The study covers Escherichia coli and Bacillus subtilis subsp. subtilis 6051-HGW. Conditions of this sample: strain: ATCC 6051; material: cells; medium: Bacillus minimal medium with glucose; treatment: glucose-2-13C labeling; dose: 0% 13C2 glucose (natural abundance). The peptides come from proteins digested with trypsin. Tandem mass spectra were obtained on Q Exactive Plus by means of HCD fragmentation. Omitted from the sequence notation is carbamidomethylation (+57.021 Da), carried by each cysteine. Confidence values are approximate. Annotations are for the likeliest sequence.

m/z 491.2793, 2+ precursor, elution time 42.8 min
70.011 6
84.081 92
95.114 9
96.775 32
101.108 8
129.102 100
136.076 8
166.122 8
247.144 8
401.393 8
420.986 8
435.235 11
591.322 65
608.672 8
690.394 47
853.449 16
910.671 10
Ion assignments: 435.235 [y3 +PYR] | 591.322 [y5 +GV] | 690.394 [y6 +V] | 853.449 [y7 +Y] | 101.108 [a1] | 84.081 [K-17 immonium] | 136.076 [Y immonium]
Call: KYVGVPYR
Probability: 0.99
Molecular formula: C47H72N12O11
Mass error: -0.3 ppm
Bonds covered: 4 of 7
Protein's organism: Bacillus subtilis
Precursor neutral mass: 980.544 Da